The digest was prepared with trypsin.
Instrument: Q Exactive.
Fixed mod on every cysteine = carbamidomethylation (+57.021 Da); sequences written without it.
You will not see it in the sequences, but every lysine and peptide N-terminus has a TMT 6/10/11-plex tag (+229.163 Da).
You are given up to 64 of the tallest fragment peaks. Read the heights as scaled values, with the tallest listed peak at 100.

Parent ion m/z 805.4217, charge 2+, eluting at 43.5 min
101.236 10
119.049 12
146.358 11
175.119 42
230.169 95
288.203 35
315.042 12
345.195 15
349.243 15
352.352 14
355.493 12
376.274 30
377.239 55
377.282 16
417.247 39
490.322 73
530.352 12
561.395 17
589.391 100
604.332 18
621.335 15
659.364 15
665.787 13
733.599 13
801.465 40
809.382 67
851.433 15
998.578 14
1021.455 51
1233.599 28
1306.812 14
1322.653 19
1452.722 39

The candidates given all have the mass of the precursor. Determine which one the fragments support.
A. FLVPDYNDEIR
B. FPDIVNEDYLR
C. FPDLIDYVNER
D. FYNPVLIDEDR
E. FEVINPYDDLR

Select A (FLVPDYNDEIR).

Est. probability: 99%
Identified fragments:
* 175.119 = y1
* 288.203 = y2
* 417.247 = y3
* 809.382 = y6
* 1021.455 = y8
* 1233.599 = y10
* 377.239 = b1
* 490.322 = b2
* 589.391 = b3
* 801.465 = b5
* 1322.653 = b9
* 349.243 = a1
* 561.395 = a3
* 230.169 = tag ion